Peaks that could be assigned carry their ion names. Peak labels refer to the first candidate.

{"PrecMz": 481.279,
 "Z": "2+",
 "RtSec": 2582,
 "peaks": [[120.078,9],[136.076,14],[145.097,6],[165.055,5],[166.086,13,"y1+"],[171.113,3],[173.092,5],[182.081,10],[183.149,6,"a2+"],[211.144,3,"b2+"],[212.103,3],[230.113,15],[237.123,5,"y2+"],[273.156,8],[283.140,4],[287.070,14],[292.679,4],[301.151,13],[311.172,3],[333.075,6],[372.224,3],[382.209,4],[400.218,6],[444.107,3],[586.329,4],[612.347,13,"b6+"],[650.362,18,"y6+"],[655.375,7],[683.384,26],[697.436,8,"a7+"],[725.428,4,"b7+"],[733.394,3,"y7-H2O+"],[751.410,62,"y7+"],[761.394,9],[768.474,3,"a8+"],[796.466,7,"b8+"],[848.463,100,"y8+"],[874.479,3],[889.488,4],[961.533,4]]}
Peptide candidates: {"LPTGRSIAF": "99%"}
Molecular formula: C44H72N12O12
Calculated mass: 960.5393 Da
Share of listed intensity explained: 56%
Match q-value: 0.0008
Source protein: WD repeat-containing protein 11 (WDR11, Q9BZH6)
Protein positions: 552-560
Observed mass: 960.543 Da
Residues the ladder does not order: G4-S6

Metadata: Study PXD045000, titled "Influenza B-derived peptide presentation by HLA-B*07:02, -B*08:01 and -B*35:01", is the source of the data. Species: Homo sapiens. Sample conditions: strain: C1R.B*35:01; material: B-lymphoblastoid cells; genotype: transfected with HLA-B*35:01; treatment: uninfected; extract: HLA class I peptides immunopurified with W6/32 antibody; fraction: pool 9. No protease step here; the peptides were measured undigested. Source instrument: Q Exactive.